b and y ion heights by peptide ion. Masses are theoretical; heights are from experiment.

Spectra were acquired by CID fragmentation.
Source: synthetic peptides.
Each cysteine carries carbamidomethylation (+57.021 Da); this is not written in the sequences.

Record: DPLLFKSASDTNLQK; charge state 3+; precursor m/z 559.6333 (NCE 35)
194.631|0.01 y3^2+
213.087|0.05 b2
251.653|0.01 y4^2+
275.171|0.01 y2
302.177|0.01 y5^2+
326.171|0.34 b3
357.713|0.01 b6^2+
359.690|0.01 y6^2+
388.255|0.02 y3
401.229|0.01 b7^2+
403.206|0.05 y7^2+
436.747|0.05 b8^2+
439.255|0.35 b4
480.263|0.02 b9^2+
482.241|0.02 y9^2+
502.298|0.05 y4
537.777|0.08 b10^2+
546.288|0.14 y10^2+
586.324|0.08 b5
588.301|0.03 b11^2+
603.346|0.08 y5
619.822|0.77 y11^2+
645.322|0.02 b12^2+
676.364|1.00 y12^2+
701.864|0.02 b13^2+
714.419|0.02 b6
718.373|0.10 y6
732.906|0.53 y13^2+
765.894|0.03 b14^2+
781.433|0.01 y14^2+
801.451|0.02 b7
805.405|0.13 y7
872.488|0.03 b8
876.442|0.02 y8
959.520|0.01 b9
963.474|0.06 y9
1074.547|0.01 b10
1091.569|0.01 y10
1175.594|0.01 b11
1289.637|0.01 b12
1402.721|0.01 b13

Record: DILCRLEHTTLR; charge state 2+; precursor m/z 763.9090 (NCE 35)
229.118|0.02 b2
288.203|0.03 y2
342.202|0.04 b3
386.213|0.01 b6^2+
389.251|0.04 y3
435.246|0.01 y7^2+
450.734|0.01 b7^2+
490.298|0.04 y4
502.233|0.03 b4
513.296|0.04 y8^2+
519.263|0.03 b8^2+
569.787|0.03 b9^2+
593.311|0.05 y9^2+
620.311|0.06 b10^2+
627.357|0.36 y5
649.854|0.11 y10^2+
658.334|0.17 b5
676.853|0.08 b11^2+
706.396|1.00 y11^2+
756.400|0.08 y6
771.418|0.04 b6
869.484|0.12 y7
900.461|0.27 b7
1025.585|0.01 y8
1037.520|0.08 b8
1138.567|0.01 b9
1185.616|0.01 y9
1239.615|0.03 b10
1298.700|0.01 y10
1352.699|0.10 b11

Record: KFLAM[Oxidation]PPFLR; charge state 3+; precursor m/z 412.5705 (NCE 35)
175.119|0.01 y1
195.131|0.01 b3^2+
218.139|0.01 y3^2+
230.650|0.01 b4^2+
266.666|0.01 y4^2+
276.171|0.01 b2
288.203|0.02 y2
304.167|1.00 b5^2+
315.192|0.88 y5^2+
352.694|0.03 b6^2+
388.710|0.06 y6^2+
389.255|0.06 b3
401.220|0.02 b7^2+
424.228|0.01 y7^2+
435.271|0.03 y3
460.292|0.50 b4
474.754|0.01 b8^2+
480.770|0.02 y8^2+
531.296|0.01 b9^2+
532.324|0.18 y4
554.305|0.08 y9^2+
607.327|0.34 b5
629.377|0.94 y5
704.380|0.01 b6
776.412|0.01 y6
847.449|0.01 y7
948.501|0.01 b8

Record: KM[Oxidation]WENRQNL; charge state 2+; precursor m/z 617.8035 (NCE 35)
246.145|0.05 y2
276.138|0.10 b2
353.155|0.01 b5^2+
374.203|0.05 y3
387.199|0.01 y6^2+
431.205|0.02 b6^2+
462.217|0.06 b3
495.235|0.18 b7^2+
530.305|0.27 y4
552.256|0.79 b8^2+
553.756|0.38 y8^2+
591.260|0.25 b4
644.347|0.56 y5
705.302|0.04 b5
773.390|0.25 y6
861.404|0.12 b6
959.469|1.00 y7
989.462|0.04 b7
1106.505|0.72 y8

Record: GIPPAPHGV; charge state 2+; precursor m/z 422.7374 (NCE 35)
171.113|0.01 b2
175.108|0.01 y2
205.113|0.01 y4^2+
240.632|0.01 y5^2+
268.166|0.01 b3
289.158|0.01 y6^2+
312.167|0.01 y3
337.685|1.00 y7^2+
364.198|0.01 b8^2+
365.218|0.01 b4
394.227|0.01 y8^2+
409.219|0.01 y4
436.255|0.01 b5
480.257|0.01 y5
533.308|0.01 b6
577.309|0.02 y6
670.367|0.01 b7
674.362|0.06 y7
727.389|0.01 b8

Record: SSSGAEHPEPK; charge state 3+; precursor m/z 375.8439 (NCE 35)
122.586|0.01 y2^2+
147.113|0.05 y1
175.071|0.12 b2
187.108|0.01 y3^2+
235.634|0.01 y4^2+
244.166|0.09 y2
262.103|0.01 b3
304.164|0.01 y5^2+
319.125|0.01 b4
373.208|0.01 y3
390.162|0.01 b5
404.203|0.01 y7^2+
432.714|0.15 y8^2+
441.683|0.04 b9^2+
470.261|0.03 y4
476.230|1.00 y9^2+
490.209|0.02 b10^2+
519.746|0.08 y10^2+
607.320|0.01 y5
656.263|0.01 b7
736.362|0.01 y6
753.316|0.01 b8
807.400|0.01 y7
864.421|0.01 y8
979.412|0.01 b10

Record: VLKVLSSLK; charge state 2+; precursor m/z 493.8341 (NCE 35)
147.113|0.01 y1
213.160|0.09 b2
260.197|0.02 y2
277.207|0.01 b5^2+
320.723|0.01 b6^2+
341.255|0.06 b3
347.229|0.03 y3
364.239|0.01 b7^2+
387.758|1.00 y7^2+
420.781|0.19 b8^2+
434.261|0.13 y4
440.323|0.18 b4
444.300|0.33 y8^2+
547.345|0.35 y5
553.407|0.06 b5
640.439|0.02 b6
646.413|0.61 y6
727.471|0.02 b7
774.508|0.62 y7
840.555|0.59 b8
887.592|0.04 y8

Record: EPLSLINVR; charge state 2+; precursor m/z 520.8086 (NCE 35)
175.119|0.06 y1
227.103|0.01 b2
251.161|0.01 y4^2+
274.187|0.11 y2
307.703|0.01 y5^2+
340.187|0.01 b3
351.219|0.01 y6^2+
388.230|0.71 y3
407.761|0.25 y7^2+
427.219|0.02 b4
456.287|0.01 y8^2+
501.314|1.00 y4
540.303|0.01 b5
614.398|0.31 y5
653.387|0.01 b6
701.430|0.28 y6
767.430|0.01 b7
814.515|0.05 y7
866.498|0.01 b8
911.567|0.01 y8

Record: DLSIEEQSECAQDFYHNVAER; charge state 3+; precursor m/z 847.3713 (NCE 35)
304.162|0.01 y2
316.150|0.04 b3
363.188|0.01 y6^2+
375.199|0.02 y3
429.234|0.03 b4
474.267|0.01 y4
518.254|0.02 y8^2+
558.277|0.05 b5
575.767|0.05 y9^2+
588.310|0.02 y5
639.797|0.02 y10^2+
675.315|0.05 y11^2+
687.320|0.05 b6
725.369|0.01 y6
755.331|0.14 y12^2+
815.378|0.13 b7
819.852|0.25 y13^2+
863.368|0.34 y14^2+
888.432|0.01 y7
902.410|0.04 b8
927.397|0.26 y15^2+
976.902|0.01 b16^2+
1031.453|0.01 b9
1035.501|0.02 y8
1056.440|1.00 y17^2+
1083.458|0.01 b18^2+
1118.976|0.01 b19^2+
1150.528|0.02 y9
1183.498|0.01 b20^2+
1191.483|0.01 b10
1213.040|0.01 y20^2+
1262.521|0.02 b11
1278.586|0.01 y10
1349.623|0.01 y11
1390.579|0.01 b12
1505.606|0.01 b13
1509.654|0.01 y12
1638.697|0.01 y13
1652.674|0.01 b14
1725.729|0.01 y14
1815.738|0.01 b15

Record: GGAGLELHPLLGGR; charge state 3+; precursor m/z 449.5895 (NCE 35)
175.119|0.03 y1
186.087|0.06 b3
232.140|0.01 y2
243.109|0.07 b4
258.169|0.02 y5^2+
289.162|0.02 y3
306.695|0.09 y6^2+
356.193|0.18 b5
368.193|0.03 b8^2+
375.224|0.16 y7^2+
402.246|0.06 y4
416.719|0.07 b9^2+
431.767|0.75 y8^2+
473.261|0.04 b10^2+
485.235|0.09 b6
496.288|0.77 y9^2+
515.330|0.02 y5
529.803|0.04 b11^2+
552.830|0.38 y10^2+
558.314|0.01 b12^2+
581.341|1.00 y11^2+
586.825|0.02 b13^2+
598.320|0.07 b7
612.383|0.05 y6
616.859|0.22 y12^2+
645.370|0.08 y13^2+
735.378|0.02 b8
749.442|0.01 y7
862.526|0.01 y8
945.515|0.01 b10

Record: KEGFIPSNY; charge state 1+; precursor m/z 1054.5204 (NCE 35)
296.124|0.01 y2
315.166|0.01 b3
383.156|0.02 y3
462.235|0.06 b4
480.209|0.41 y4
575.319|1.00 b5
593.293|0.10 y5
672.372|0.04 b6
740.361|0.01 y6
759.404|0.08 b7
797.383|0.01 y7
873.446|0.26 b8
926.425|0.06 y8

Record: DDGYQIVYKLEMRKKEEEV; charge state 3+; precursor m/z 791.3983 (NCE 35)
231.061|0.02 b2
247.129|0.01 y2
288.083|0.10 b3
317.158|0.01 y5^2+
376.171|0.01 y3
381.206|0.01 y6^2+
451.146|0.06 b4
459.256|0.01 y7^2+
505.214|0.03 y4
524.776|0.25 y8^2+
579.205|0.05 b5
589.298|0.04 y9^2+
598.303|0.01 b10^2+
633.309|0.09 y5
645.840|0.08 y10^2+
662.825|0.04 b11^2+
692.289|0.12 b6
709.887|0.27 y11^2+
728.345|0.04 b12^2+
761.404|0.08 y6
806.395|0.02 b13^2+
840.953|0.83 y13^2+
870.443|0.09 b14^2+
897.495|1.00 y14^2+
917.505|0.04 y7
934.490|0.14 b15^2+
954.420|0.17 b8
961.524|1.00 y15^2+
999.012|0.06 b16^2+
1043.056|0.20 y16^2+
1048.546|0.08 y8
1063.533|0.17 b17^2+
1071.567|0.46 y17^2+
1082.515|0.02 b9
1128.054|0.04 b18^2+
1129.080|0.05 y18^2+
1177.588|0.04 y9
1195.599|0.01 b10
1290.672|0.05 y10
1324.642|0.04 b11
1418.767|0.01 y11
1581.830|0.01 y12
1611.784|0.01 b13
1680.899|0.01 y13
1739.879|0.01 b14
1793.983|0.01 y14

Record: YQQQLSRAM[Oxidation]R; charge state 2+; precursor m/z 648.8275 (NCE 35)
292.129|0.64 b2
322.154|0.10 y2
375.208|0.06 y6^2+
393.191|0.21 y3
420.188|0.23 b3
439.237|0.12 y7^2+
452.735|0.02 b7^2+
488.254|0.13 b8^2+
503.267|0.22 y8^2+
548.246|0.18 b4
549.293|0.20 y4
561.772|0.07 b9^2+
636.325|0.09 y5
661.330|0.17 b5
748.362|0.05 b6
749.409|0.10 y6
877.467|0.14 y7
904.464|0.58 b7
975.501|0.31 b8
1005.526|0.04 y8
1122.536|1.00 b9
1133.584|0.06 y9

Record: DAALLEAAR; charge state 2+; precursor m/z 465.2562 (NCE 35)
175.119|0.03 y1
187.071|0.16 b2
223.622|0.01 y4^2+
246.156|0.10 y2
258.108|0.40 b3
280.164|0.01 y5^2+
317.193|0.15 y3
336.706|0.01 y6^2+
371.193|0.56 b4
372.224|0.17 y7^2+
407.743|0.01 y8^2+
446.236|0.55 y4
484.277|0.31 b5
559.320|1.00 y5
613.319|0.11 b6
672.404|0.37 y6
684.356|0.10 b7
743.441|0.21 y7
755.393|0.05 b8
814.478|0.01 y8